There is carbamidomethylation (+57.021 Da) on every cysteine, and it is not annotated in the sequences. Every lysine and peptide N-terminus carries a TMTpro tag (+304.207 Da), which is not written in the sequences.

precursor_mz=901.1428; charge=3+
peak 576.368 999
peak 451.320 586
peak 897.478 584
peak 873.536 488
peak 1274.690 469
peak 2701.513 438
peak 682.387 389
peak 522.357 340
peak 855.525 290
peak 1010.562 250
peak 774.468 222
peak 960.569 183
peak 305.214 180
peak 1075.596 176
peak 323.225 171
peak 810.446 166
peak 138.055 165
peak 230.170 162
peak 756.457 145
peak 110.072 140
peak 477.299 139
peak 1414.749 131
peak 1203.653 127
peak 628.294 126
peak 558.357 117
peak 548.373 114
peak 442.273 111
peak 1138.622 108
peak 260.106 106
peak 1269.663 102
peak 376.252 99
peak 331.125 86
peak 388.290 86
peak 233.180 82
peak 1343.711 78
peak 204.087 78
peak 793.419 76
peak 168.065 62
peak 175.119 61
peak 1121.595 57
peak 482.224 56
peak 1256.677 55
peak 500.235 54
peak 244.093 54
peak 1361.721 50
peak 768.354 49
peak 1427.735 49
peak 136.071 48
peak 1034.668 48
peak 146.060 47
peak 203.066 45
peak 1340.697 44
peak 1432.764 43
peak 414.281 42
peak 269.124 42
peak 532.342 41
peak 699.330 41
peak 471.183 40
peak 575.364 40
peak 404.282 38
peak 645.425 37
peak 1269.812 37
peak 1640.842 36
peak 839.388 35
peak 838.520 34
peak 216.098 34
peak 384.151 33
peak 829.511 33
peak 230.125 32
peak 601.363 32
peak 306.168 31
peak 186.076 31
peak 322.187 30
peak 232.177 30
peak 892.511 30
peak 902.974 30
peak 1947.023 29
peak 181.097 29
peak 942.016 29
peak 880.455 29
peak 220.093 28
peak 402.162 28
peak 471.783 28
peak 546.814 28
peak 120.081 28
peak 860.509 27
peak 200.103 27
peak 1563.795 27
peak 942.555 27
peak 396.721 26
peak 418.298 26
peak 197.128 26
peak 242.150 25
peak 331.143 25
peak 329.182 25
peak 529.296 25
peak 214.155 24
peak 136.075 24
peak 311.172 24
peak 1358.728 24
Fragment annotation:
451.32: y1
522.36: y2
682.39: y3
810.45: y4
897.48: y5
1010.56: y6
1138.62: y7
1269.66: y8
1340.70: y9
1427.74: y10
376.25: b1
477.30: b2
576.37: b3
774.47: b5
873.54: b6
960.57: b7
1075.60: b8
1203.65: b9
1274.69: b10
1361.72: b11
1432.76: b12
1563.80: b13
793.42: y4-NH3
880.46: y5-NH3
1121.60: y7-NH3
558.36: b3-H2O
756.46: b5-H2O
855.53: b6-H2O
942.56: b7-H2O
1256.68: b10-H2O
1343.71: b11-H2O
1414.75: b12-H2O
548.37: a3
197.13: internal VP
200.10: internal QA
203.07: internal SD
214.16: internal QL-CO
216.10: internal SQ
242.15: internal QL
244.09: internal DQ
260.11: internal MQ
311.17: internal QLS-H2O
329.18: internal QLS
331.13: internal SDQ
331.14: internal AMQ
402.16: internal SDQA
500.24: internal PTVSD
628.29: internal PTVSDQ
305.21: intact tag
Best hit: ATVPTVSDQASAMQLSQCAK
Posterior probability: 99%
Modifications: only the fixed ones
Elemental formula: C101[13C]14H195N27[15N]4O38S2
Error: -0.2 ppm
Share of listed intensity explained: 72%
Protein match: Talin-1 isoform X1 (TLN1, A0A9F2WIY9)
Protein's organism: Python bivittatus

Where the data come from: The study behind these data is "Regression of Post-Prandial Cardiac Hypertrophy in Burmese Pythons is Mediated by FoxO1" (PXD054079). Source organism: Python bivittatus. Sample conditions: material: heart ventricle tissue; mixed: pooled feeding timepoints (TMT multiplex). The proteins were cleaved with trypsin. Data were collected on Q Exactive HF-X. Multiply charged fragments may be listed at their singly charged m/z, since the data were charge-deconvoluted.